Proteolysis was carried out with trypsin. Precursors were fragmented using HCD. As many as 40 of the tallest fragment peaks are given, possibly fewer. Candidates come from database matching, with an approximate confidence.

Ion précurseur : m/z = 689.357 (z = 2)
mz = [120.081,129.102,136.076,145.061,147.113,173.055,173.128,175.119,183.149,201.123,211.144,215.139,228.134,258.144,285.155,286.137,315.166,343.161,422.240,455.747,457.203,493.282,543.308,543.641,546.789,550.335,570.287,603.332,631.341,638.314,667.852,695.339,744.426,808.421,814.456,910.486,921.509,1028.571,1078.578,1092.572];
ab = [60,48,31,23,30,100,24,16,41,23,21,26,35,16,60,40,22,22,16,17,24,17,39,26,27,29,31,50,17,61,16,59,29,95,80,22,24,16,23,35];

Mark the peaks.
147.113 -> y1, 422.240 -> y3, 493.282 -> y4, 695.339 -> y6, 808.421 -> y7, 921.509 -> y8, 1092.572 -> y10, 546.789 -> y10^2+, 603.332 -> y11^2+, 173.055 -> b1, 286.137 -> b2, 343.161 -> b3, 457.203 -> b4, 570.287 -> b5, 129.102 -> y1-H2O, 631.341 -> y6-CH4SO, 744.426 -> y7-CH4SO, 1028.571 -> y10-CH4SO, 145.061 -> a1, 258.144 -> a2, 315.166 -> a3, 173.128 -> internal IS-CO, 201.123 -> internal IS, 228.134 -> internal NI, 285.155 -> internal IGN

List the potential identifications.
1. (carb)-EIGNIISDAM(ox)KK [fairly high, 90%]

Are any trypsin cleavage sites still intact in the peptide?
The number of missed sites is 1: after K11.

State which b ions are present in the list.
b1, b2, b3, b4 and b5.